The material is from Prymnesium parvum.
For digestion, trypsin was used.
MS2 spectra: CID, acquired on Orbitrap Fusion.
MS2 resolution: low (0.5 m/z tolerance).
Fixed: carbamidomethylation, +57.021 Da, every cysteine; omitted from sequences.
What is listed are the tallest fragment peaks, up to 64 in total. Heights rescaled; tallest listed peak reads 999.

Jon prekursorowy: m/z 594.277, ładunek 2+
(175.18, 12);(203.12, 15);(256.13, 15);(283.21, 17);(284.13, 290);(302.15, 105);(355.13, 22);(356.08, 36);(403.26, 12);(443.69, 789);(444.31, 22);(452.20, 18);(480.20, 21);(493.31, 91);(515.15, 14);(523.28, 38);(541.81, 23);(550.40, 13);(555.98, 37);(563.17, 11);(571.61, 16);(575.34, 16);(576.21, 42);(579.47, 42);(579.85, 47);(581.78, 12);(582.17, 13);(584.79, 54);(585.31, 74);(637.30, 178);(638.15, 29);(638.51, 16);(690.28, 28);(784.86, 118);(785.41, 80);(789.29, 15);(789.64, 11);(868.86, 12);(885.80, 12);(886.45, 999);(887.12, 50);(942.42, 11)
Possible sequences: {"DSVPVDDDVAR": 0.99}
Mods: none
Monoisotopic mass: 1186.5466 Da
Matched intensity: 67%
From protein: 4-hydroxy-3-methylbut-2-en-1-yl diphosphate synthase (ferredoxin), chloroplastic (AB1Y20_000361, A0AB34K8B9)
Position in protein: 452-462
Species: Prymnesium parvum
Stretches of unproven order: D1-S2, P4-V5, D6-R11
Annotation:
284.13: b3-H2O
302.15: b3
443.69: y8^2
480.20: b5-H2O
493.31: y9^2
690.28: y6
886.45: y8